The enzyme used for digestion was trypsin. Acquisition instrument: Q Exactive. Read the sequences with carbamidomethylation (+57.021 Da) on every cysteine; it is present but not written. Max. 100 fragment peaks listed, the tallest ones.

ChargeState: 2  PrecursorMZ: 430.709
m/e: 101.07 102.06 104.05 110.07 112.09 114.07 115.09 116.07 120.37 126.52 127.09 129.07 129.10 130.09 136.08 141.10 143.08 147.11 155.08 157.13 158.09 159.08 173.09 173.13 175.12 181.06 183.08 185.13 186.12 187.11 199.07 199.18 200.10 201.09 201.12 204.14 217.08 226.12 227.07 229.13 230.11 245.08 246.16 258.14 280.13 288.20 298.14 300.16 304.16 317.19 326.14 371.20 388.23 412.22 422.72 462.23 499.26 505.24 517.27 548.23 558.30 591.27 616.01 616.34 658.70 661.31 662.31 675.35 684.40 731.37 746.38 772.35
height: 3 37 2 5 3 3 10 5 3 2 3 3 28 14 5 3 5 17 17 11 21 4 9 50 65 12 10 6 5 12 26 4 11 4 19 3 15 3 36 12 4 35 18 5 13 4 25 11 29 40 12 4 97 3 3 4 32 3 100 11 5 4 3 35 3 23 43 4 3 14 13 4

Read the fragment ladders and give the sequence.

A precursor at m/z 430.709 with charge 2+ means a neutral mass of 859.403 Da.

The y ladder begins at 19.018 (water plus a proton) and is read from the C-terminus:
y1 175.12: +156.10 = R
y2 246.16: +71.04 = A
y3 317.19: +71.03 = A
y4 388.23: +71.04 = A
y5 517.27: +129.04 = E
y6 616.34: +99.07 = V
y7 731.37: +115.03 = D
MH+ minus the last y ion: 129.04 = E

The peptide comes out as EDVEAAAR, calculated mass 859.404 Da.

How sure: almost certain
Ions assigned: 102.06 (a1), 112.09 (Imm-R-NH3), 115.09 (AA-CO internal), 143.08 (AA internal), 158.09 (y1-NH3), 173.09 (EA-CO internal), 175.12 (y1), 183.08 (EA-H2O internal), 201.09 (EA internal), 217.08 (a2), 227.07 (b2-H2O), 229.13 (y2-NH3), 245.08 (b2), 246.16 (y2), 300.16 (y3-NH3), 317.19 (y3), 326.14 (b3-H2O), 371.20 (y4-NH3), 388.23 (y4), 499.26 (y5-H2O), 517.27 (y5), 616.34 (y6), 731.37 (y7)